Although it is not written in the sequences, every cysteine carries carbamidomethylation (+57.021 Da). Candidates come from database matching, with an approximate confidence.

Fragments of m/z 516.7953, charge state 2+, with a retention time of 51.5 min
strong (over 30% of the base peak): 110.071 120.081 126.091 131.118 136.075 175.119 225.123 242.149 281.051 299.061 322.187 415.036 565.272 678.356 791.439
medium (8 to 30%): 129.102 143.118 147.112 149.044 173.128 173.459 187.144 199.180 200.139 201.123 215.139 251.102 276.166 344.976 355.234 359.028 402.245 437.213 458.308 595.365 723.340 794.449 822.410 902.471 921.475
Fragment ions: 175.12 y_1 +R, 322.19 y_2 +F, 437.21 y_3 +D, 565.27 y_4 +Q, 678.36 y_5 +L, 791.44 y_6 +L, 242.15 b_2 +LQ, 355.23 b_3 +L, 902.47 y_7-17, 225.12 b_2-17, 120.08 imm(F)
Assignment: LQLLQDFR (confidence 0.99)
Modified residues: none
Molecular formula: C47H77N13O13
Error: -0.3 ppm
Backbone bonds with an ion: 6 of 7
Observed mass: 1031.576 Da

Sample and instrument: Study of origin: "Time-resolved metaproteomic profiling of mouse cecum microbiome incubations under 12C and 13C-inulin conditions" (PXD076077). Digestion protease: trypsin. The mass spectrometer used was Orbitrap Fusion, with HCD as the fragmentation method.